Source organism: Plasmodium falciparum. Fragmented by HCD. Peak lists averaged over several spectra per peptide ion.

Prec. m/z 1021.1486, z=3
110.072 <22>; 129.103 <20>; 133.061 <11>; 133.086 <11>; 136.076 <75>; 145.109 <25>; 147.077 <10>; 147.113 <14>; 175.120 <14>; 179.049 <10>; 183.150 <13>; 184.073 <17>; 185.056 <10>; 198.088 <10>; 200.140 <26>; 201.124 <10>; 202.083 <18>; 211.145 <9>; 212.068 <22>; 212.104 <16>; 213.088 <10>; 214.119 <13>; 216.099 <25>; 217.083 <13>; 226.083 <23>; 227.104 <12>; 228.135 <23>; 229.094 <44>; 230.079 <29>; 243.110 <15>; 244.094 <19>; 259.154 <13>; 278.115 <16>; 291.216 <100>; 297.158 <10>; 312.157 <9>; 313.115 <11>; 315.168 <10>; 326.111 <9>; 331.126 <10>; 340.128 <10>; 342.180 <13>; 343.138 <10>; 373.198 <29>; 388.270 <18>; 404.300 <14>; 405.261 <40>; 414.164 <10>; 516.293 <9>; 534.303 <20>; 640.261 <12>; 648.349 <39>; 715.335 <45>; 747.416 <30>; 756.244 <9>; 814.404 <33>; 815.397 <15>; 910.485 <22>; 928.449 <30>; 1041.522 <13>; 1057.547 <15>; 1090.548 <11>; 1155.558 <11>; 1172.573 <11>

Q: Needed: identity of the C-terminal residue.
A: Lysine, symbol K.

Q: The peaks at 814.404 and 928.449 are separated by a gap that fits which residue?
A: The gap equals 114.045 and corresponds to asparagine (N), which has a residue mass of 114.043.

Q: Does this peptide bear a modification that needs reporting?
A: Yes, this peptide has an iTRAQ 4-plex tag on the N-terminus and an iTRAQ 4-plex tag on K23.

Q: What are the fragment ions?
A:
291.22: y1
405.26: y2
534.30: y3
648.35: y4
747.42: y5
910.49: y6
1057.55: y7
1172.57: y8
259.15: b1
373.20: b2
715.34: b5
814.40: b6
928.45: b7
1041.52: b8
516.29: y3-H2O
198.09: int NT-H2O
200.14: int NI-CO
212.10: int NP
214.12: int NV
216.10: int NT
217.08: int TD
226.08: int NE-H2O
228.14: int NI
229.09: int NN
243.11: int NQ
244.09: int NE
278.12: int NY
313.12: int NTD-H2O
331.13: int NTD
342.18: int NIN
136.08: Imm-Y
145.11: tag ion
815.40: b6 iso1

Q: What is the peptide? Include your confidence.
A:
- (itraq4)-NNPMNVNINQNNYNTDFYVNENK(itraq4) 99%

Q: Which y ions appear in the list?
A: y1, y2, y3, y4, y5, y6, y7 and y8.

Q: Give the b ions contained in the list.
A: b1, b2, b5, b6, b7 and b8.

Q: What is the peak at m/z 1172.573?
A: At m/z 1172.573 the ion is y8, which denotes the last 8 residues (DFYVNENK), charge 1+.